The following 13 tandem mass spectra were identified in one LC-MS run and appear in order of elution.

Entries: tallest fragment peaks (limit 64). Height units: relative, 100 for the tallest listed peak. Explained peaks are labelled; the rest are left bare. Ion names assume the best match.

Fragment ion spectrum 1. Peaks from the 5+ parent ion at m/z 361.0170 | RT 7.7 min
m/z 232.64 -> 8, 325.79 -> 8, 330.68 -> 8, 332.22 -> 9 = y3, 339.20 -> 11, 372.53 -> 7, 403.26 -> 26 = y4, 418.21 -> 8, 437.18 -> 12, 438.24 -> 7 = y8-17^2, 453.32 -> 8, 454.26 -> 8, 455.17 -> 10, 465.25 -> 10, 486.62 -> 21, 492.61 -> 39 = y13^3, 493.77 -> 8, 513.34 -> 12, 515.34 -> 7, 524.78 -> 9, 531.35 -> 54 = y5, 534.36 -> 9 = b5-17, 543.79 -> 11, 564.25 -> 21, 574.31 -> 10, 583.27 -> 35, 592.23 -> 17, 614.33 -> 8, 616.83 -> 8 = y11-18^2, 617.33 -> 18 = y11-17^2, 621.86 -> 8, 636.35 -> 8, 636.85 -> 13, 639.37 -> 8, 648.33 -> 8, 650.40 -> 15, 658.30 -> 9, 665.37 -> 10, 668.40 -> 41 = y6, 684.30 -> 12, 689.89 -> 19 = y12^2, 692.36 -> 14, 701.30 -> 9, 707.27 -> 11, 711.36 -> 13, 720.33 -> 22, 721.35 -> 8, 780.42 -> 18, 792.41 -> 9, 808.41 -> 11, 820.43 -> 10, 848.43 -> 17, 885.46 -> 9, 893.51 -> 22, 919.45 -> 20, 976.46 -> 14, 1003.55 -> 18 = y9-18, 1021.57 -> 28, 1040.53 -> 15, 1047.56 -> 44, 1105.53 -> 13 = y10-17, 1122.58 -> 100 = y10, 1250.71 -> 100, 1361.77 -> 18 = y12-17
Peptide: VLLPKKTESHHKAKGK
Chance of being right: 99%
Modified residues: none
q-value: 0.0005
Precursor neutral mass: 1800.049 Da

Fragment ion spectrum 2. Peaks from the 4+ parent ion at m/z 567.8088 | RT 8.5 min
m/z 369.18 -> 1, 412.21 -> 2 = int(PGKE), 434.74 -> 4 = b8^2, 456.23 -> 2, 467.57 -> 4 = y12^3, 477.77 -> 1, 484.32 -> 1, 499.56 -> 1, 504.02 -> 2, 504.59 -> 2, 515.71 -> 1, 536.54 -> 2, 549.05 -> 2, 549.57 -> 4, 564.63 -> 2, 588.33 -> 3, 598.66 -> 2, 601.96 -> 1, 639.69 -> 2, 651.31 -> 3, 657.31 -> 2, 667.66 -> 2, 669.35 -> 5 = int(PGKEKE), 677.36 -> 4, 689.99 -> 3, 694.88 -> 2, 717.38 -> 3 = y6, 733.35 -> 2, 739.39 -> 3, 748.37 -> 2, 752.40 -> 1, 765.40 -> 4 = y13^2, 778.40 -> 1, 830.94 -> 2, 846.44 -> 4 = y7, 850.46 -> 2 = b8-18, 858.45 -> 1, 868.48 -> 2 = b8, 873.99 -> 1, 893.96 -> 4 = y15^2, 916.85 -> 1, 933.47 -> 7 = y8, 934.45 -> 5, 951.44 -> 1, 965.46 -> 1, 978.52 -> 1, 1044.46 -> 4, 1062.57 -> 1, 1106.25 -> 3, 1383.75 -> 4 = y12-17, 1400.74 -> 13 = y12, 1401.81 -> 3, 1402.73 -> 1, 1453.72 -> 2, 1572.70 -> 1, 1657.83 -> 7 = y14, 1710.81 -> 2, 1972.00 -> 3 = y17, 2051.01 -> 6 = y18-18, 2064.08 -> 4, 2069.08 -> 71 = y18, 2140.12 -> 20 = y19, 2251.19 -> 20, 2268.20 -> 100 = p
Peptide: KAPGKEKEPELKSETRQQKG
Chance of being right: 99%
Modified residues: none
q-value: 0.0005
Precursor neutral mass: 2267.206 Da

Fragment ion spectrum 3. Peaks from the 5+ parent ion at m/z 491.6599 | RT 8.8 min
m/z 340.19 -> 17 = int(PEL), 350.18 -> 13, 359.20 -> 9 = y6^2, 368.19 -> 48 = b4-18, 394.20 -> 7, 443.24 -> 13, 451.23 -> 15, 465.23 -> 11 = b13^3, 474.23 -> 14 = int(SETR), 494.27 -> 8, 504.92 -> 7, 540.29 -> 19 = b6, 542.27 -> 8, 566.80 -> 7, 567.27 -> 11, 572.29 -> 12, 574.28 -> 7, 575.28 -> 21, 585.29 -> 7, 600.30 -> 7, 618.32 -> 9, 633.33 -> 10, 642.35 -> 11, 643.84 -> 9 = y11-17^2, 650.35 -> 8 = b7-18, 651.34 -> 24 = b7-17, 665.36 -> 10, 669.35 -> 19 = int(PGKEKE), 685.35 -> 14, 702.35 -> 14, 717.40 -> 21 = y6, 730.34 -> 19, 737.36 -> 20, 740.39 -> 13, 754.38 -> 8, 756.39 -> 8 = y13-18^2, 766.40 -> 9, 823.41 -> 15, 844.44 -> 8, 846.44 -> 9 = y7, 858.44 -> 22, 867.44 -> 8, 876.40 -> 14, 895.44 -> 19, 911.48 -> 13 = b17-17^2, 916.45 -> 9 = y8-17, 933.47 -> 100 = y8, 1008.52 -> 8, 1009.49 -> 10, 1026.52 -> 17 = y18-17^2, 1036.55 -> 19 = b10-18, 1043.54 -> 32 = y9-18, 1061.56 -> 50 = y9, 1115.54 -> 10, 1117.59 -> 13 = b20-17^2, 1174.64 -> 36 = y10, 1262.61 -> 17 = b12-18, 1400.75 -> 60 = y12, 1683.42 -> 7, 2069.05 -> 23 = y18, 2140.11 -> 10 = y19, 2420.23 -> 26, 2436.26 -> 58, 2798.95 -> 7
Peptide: EGKAPGKEKEPELKSETRQQKG
Chance of being right: 90%
Modified residues: none
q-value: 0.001
Precursor neutral mass: 2453.263 Da

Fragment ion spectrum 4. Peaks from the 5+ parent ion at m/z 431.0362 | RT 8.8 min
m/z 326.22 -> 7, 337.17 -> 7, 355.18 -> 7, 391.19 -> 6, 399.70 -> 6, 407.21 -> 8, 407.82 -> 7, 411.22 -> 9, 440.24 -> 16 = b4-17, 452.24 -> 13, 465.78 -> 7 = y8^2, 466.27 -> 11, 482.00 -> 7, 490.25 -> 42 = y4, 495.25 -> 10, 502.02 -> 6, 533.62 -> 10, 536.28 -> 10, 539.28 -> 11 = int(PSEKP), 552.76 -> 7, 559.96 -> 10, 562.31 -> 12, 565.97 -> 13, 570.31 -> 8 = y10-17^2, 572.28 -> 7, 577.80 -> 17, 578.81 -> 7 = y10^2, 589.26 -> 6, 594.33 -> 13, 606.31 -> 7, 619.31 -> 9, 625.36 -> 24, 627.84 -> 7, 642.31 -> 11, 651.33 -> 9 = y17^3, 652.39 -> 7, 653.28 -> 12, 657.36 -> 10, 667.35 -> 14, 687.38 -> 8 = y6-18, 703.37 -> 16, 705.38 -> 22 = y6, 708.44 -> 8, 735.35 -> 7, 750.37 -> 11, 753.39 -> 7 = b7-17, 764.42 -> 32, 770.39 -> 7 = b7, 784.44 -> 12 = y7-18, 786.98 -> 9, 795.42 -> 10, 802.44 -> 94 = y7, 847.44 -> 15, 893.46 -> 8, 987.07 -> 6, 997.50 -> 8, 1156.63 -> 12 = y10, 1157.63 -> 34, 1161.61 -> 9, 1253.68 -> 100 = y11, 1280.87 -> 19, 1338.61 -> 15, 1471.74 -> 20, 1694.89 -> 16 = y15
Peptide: KAKEPSEKPPEKPSKSERV
Chance of being right: 90%
Modified residues: none
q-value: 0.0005
Precursor neutral mass: 2150.145 Da

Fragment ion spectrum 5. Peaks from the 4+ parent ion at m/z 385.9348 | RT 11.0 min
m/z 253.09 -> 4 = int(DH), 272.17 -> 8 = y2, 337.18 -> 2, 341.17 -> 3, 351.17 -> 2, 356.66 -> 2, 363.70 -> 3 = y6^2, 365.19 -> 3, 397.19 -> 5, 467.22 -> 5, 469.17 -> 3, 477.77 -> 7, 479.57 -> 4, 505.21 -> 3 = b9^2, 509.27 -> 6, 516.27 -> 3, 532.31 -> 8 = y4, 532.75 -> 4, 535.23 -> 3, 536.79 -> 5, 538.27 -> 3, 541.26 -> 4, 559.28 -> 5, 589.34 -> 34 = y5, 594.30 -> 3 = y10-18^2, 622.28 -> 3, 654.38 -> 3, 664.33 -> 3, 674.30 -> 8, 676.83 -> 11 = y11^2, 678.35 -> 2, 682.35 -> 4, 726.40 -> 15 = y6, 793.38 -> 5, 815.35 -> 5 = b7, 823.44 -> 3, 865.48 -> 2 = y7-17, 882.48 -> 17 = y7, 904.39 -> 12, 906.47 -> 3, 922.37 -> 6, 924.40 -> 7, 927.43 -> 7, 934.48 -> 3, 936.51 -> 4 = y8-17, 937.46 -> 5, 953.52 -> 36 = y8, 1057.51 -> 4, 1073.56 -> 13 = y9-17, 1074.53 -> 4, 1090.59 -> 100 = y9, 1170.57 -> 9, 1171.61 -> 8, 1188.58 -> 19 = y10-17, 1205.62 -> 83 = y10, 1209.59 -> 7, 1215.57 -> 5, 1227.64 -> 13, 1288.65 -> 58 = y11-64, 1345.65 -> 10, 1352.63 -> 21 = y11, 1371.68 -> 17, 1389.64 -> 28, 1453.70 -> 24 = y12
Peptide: STM[Oxidation]DHARHGFLPR
Chance of being right: 99%
Modified residues: oxidation on M3
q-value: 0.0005
Precursor neutral mass: 1539.710 Da

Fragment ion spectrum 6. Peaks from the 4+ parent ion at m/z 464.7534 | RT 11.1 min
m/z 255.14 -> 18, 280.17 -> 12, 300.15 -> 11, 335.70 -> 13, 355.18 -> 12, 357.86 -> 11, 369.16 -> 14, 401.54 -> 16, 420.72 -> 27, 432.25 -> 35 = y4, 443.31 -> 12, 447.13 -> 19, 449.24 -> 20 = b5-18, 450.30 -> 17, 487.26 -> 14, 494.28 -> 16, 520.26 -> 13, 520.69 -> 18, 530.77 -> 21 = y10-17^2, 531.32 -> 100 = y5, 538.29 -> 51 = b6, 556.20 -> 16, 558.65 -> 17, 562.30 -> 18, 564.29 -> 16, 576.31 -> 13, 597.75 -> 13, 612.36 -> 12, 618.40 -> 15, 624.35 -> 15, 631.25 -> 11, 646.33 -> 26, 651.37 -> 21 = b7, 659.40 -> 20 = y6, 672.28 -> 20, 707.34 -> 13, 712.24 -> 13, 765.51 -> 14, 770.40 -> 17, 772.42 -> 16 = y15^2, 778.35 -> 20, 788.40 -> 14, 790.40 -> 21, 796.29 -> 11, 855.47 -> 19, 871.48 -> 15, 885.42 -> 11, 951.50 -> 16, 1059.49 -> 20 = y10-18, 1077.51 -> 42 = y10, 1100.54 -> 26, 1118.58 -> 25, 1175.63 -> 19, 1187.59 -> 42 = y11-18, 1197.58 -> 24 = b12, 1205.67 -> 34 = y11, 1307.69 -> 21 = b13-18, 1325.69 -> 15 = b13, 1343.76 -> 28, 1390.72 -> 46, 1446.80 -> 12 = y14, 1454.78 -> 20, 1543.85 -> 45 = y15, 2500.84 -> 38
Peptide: SPKPGALKESSDKVSRVA
Chance of being right: 90%
Modified residues: none
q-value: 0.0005
Precursor neutral mass: 1854.984 Da

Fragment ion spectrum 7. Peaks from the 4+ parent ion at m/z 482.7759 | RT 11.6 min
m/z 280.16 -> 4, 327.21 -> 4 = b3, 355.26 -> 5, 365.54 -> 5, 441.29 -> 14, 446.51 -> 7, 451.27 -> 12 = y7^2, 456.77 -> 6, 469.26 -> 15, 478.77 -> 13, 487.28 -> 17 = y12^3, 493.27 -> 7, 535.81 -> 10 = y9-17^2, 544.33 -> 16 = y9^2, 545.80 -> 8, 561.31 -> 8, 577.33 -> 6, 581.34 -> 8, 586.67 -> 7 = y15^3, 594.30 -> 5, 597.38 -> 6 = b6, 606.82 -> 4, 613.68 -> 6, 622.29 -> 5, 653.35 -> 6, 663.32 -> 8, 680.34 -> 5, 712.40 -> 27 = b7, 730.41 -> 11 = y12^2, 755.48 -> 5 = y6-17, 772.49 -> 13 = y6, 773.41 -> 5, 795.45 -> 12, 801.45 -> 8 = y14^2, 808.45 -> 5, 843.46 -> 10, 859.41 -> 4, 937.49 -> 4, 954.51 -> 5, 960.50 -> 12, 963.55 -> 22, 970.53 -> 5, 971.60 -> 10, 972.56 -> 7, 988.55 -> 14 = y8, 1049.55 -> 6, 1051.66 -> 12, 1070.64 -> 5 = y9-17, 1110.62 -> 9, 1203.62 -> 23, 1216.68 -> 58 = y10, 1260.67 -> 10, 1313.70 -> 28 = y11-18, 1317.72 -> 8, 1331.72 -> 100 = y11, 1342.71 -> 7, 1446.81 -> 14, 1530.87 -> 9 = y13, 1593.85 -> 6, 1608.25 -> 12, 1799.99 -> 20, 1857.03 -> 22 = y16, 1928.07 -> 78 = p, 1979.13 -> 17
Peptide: AVRAAKDEVSESRRLLK
Chance of being right: 99%
Modified residues: none
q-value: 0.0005
Precursor neutral mass: 1927.074 Da

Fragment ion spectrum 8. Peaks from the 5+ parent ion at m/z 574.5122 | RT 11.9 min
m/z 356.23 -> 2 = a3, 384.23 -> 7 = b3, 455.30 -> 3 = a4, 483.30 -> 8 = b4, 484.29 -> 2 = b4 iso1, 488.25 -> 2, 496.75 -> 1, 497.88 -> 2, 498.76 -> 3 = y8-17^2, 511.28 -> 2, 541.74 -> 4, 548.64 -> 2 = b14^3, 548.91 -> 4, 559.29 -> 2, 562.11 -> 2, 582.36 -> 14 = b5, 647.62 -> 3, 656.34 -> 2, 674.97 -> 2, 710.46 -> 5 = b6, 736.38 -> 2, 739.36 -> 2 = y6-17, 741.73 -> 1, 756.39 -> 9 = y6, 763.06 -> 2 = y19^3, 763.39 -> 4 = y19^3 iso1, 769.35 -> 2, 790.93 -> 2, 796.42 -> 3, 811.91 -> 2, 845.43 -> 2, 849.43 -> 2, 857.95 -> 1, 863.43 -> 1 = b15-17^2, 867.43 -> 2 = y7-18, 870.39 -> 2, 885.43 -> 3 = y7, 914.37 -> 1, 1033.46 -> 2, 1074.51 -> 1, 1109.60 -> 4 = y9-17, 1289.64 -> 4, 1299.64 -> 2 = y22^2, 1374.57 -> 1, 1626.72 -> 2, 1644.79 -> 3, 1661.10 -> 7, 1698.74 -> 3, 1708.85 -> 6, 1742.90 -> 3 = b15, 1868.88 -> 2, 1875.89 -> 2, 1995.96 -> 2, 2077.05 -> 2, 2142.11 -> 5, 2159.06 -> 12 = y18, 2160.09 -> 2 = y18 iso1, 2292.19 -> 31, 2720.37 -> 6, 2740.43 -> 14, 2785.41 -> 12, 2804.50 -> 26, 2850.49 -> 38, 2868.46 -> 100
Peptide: RNIVVKTVEM[Oxidation]RDGEVIKESKQEHK
Chance of being right: 90%
Modified residues: oxidation on M10
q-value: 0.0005
Precursor neutral mass: 2867.525 Da

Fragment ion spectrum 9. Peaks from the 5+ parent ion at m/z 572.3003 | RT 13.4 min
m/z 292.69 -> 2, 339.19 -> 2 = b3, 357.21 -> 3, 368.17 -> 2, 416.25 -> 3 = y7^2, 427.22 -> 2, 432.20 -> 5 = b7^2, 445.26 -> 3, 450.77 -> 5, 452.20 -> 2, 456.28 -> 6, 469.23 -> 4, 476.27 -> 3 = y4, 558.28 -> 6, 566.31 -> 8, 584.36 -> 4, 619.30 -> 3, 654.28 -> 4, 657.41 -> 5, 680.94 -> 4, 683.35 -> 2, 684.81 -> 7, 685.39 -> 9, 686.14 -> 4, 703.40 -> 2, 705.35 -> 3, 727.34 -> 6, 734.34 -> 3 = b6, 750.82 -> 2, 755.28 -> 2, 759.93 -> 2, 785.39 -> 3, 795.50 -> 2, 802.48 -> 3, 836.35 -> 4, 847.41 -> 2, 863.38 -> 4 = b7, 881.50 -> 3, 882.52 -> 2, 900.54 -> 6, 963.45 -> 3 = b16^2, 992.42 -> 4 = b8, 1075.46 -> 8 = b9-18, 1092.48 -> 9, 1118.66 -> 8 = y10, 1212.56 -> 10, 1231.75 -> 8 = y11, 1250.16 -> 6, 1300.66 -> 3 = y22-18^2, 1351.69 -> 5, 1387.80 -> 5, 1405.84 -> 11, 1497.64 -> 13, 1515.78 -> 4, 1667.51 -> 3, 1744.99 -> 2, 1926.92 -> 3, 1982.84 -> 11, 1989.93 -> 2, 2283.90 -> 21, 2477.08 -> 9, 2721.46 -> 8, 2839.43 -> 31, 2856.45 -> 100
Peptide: [Gln->pyro-Glu]-QKVEEHEETFEEKLVSTKKVEKVT
Chance of being right: 90%
Modified residues: cyclisation to pyroglutamate on the N-terminus
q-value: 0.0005
Precursor neutral mass: 2856.465 Da

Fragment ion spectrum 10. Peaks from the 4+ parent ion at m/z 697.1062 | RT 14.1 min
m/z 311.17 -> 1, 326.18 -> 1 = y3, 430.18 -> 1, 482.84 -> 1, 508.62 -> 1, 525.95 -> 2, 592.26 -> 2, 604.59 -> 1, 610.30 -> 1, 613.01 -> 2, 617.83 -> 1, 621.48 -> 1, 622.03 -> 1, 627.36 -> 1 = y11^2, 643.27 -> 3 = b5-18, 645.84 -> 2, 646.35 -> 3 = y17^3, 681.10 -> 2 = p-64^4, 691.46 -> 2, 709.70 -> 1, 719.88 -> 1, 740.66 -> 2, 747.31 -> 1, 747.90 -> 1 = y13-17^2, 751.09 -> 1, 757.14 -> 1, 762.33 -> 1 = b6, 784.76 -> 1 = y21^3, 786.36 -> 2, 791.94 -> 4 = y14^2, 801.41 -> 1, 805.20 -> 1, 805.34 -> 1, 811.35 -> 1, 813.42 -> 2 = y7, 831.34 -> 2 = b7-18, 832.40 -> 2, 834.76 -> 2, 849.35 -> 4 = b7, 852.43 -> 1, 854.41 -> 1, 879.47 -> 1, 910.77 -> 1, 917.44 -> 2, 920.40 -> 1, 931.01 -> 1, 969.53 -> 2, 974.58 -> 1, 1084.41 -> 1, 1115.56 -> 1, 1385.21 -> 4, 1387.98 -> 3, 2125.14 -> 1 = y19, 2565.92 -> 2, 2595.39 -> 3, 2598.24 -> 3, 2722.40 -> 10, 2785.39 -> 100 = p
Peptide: [Acetyl]-M[Oxidation]EDKVTSPEKAEEAKLKARYPHLG
Chance of being right: 90%
Modified residues: acetylation on the N-terminus and oxidation on M1
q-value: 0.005
Precursor neutral mass: 2784.396 Da

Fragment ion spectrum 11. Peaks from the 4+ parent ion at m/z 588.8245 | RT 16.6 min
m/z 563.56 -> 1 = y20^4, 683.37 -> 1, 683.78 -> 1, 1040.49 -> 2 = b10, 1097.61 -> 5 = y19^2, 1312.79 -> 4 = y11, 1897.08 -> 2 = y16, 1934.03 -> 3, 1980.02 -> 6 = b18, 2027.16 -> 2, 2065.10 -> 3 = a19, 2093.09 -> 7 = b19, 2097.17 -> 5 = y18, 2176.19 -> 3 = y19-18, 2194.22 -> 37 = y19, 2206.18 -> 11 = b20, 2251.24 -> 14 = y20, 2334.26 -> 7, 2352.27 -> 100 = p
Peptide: TGPAEARELDASRREVIQILK
Chance of being right: 90%
Modified residues: none
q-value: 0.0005
Precursor neutral mass: 2351.269 Da

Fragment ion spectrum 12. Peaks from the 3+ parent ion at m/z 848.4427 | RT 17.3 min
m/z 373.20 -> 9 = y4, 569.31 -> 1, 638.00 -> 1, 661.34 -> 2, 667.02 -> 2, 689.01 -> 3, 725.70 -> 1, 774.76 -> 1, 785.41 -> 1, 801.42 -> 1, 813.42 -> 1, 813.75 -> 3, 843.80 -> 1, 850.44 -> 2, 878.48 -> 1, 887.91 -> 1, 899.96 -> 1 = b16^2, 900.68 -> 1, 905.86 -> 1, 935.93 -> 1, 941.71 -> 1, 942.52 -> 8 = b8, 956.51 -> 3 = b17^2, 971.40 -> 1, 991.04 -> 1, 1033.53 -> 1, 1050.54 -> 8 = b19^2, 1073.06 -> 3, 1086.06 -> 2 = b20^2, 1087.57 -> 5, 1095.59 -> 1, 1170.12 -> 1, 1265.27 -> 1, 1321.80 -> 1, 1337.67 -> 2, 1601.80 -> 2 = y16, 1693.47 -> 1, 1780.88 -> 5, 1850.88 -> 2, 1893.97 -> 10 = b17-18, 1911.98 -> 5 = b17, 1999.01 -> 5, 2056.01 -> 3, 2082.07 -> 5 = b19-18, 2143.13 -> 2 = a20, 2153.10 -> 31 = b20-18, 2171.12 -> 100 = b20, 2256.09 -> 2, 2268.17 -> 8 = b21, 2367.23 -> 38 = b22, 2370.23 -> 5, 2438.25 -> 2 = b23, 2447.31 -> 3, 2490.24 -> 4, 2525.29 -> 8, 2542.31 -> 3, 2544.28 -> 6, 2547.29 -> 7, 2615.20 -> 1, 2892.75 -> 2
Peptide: RRPLGNFTPPPTYAETLSTAPVAS
Chance of being right: 90%
Modified residues: none
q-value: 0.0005
Precursor neutral mass: 2542.306 Da

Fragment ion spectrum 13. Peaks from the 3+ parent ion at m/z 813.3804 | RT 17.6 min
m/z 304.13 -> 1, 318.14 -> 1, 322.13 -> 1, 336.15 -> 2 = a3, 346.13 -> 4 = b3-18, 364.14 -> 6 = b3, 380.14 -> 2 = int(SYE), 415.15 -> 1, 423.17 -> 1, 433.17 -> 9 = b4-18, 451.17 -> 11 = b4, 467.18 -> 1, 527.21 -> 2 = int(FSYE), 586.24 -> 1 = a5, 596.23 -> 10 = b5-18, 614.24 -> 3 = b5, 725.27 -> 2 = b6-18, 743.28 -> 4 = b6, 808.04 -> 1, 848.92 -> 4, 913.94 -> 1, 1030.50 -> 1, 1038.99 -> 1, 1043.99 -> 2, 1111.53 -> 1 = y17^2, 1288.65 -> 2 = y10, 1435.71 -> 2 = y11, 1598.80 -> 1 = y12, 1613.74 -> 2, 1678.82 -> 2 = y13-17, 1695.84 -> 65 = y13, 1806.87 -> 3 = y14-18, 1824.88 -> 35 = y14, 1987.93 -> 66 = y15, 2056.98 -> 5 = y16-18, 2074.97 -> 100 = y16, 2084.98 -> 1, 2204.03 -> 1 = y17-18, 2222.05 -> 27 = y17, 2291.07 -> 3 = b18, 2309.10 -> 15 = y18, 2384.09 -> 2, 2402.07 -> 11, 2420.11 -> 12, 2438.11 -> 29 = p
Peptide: [Acetyl]-SSFSYEPYFSTSYKRRYVE
Chance of being right: 99%
Modified residues: acetylation on the N-terminus
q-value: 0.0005
Precursor neutral mass: 2437.119 Da

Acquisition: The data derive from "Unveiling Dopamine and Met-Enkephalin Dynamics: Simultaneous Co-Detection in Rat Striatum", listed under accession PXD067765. Organism: Rattus norvegicus. Fast-scan cyclic voltammetry at carbon microelectrodes was used to co-detect dopamine and met-enkephalin release in rat striatal slices under electrical stimulation of varying parameters. Peptides released from slices were captured on C18 microbeads and analysed by mass spectrometry to validate the enkephalin signals. Sample conditions: material: striatal slice releasate; extract: C18 microbead capture. No protease was added before measurement. Measurements were performed with timsTOF Pro 2 as the instrument.